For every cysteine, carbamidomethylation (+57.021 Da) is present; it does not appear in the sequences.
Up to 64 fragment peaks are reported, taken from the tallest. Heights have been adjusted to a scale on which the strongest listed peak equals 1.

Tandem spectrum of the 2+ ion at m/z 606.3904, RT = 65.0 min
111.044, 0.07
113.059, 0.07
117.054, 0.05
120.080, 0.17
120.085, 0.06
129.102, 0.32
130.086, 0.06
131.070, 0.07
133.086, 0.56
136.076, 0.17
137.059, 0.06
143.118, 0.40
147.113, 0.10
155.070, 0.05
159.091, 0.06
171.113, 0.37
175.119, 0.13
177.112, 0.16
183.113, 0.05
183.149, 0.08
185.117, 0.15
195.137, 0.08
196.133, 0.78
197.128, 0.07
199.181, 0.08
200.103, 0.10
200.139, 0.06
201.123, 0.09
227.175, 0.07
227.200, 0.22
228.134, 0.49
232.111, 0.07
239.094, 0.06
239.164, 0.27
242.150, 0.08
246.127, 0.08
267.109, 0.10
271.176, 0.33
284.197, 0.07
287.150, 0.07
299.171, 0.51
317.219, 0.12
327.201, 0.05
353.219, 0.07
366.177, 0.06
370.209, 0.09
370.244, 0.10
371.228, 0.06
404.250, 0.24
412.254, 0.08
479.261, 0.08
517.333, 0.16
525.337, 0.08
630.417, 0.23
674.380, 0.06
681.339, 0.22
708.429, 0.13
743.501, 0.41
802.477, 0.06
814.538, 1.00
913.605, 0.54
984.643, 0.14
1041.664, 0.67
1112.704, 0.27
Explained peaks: 129.102 y1-H2O, 130.086 y1-NH3, 143.118 a2, 147.113 y1, 171.113 b2, 183.113 internal IS-H2O, 199.181 internal LL-CO, 200.103 internal AGA, 200.139 a3, 201.123 internal IS, 227.175 internal LL, 228.134 b3, 242.150 internal AVA, 271.176 a4, 284.197 internal VAL, 299.171 b4, 317.219 y3, 371.228 internal LISG, 404.250 y4, 517.333 y5, 630.417 y6, 743.501 y7, 814.538 y8, 913.605 y9, 984.643 y10, 1041.664 y11, 1112.704 y12
Suggested sequence: VAGAVALLISGLK - 99%
Modified residues: none
Formula: C56H102N14O15
Calculated monoisotopic mass: 1210.7649 Da
Mass error: +1.1 ppm
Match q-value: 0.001
Taxon: Drosophila melanogaster
Residues whose order the peaks leave open: G11-L12

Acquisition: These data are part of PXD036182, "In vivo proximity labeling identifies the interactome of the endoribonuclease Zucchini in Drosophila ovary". Sample origin: Drosophila melanogaster. The sample: material: ovary; extract: streptavidin-enriched biotinylated peptides. Digestion enzyme: trypsin. Tandem mass spectra were obtained on Orbitrap Eclipse by means of HCD fragmentation.